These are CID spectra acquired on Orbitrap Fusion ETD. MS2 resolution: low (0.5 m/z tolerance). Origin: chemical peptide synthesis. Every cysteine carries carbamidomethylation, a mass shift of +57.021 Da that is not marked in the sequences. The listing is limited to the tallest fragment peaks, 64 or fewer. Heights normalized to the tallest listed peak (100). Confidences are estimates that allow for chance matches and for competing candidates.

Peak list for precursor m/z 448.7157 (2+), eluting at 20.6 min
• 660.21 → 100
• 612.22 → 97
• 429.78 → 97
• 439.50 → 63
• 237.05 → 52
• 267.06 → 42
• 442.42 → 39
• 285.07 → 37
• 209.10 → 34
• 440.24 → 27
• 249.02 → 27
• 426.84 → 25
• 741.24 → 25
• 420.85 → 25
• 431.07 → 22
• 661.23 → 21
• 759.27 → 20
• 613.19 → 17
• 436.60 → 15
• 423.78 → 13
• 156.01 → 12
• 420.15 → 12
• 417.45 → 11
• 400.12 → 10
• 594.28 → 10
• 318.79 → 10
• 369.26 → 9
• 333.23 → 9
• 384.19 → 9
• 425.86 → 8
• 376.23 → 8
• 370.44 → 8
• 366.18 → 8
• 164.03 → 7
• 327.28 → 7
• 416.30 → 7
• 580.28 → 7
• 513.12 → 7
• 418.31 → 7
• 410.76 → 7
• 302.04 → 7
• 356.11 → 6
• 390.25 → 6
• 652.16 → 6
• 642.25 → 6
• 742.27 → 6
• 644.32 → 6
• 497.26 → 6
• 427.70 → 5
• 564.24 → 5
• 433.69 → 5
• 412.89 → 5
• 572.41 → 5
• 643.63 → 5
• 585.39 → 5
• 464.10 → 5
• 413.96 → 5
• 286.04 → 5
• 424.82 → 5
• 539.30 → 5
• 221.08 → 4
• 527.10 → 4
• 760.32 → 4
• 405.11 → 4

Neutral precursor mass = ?
The expression (m/z − 1.00728) × 2 evaluates to 895.417 Da.

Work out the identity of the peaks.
{"156.01": "y1", "285.07": "y2", "400.12": "y3", "513.12": "y4", "660.21": "y5", "759.27": "y6", "237.05": "b2", "384.19": "b3", "497.26": "b4", "612.22": "b5", "741.24": "b6", "267.06": "y2-H2O", "642.25": "y5-H2O", "366.18": "b3-H2O", "594.28": "b5-H2O", "209.10": "a2", "356.11": "a3", "439.50": "parent-H2O 2+", "613.19": "b5 isotope", "661.23": "y5 isotope", "742.27": "b6 isotope", "760.32": "y6 isotope"}

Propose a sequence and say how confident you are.
HVFIDEH
Confidence: 0.99

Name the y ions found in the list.
y1, y2, y3, y4, y5 and y6.

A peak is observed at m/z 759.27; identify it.
Assignment for m/z 759.27: y6, i.e. the last 6 residues (VFIDEH), charge 1+.

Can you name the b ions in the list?
b2, b3, b4, b5 and b6.

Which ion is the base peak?
mz=660.21; ion=y5; description=the last 5 residues (FIDEH), charge 1+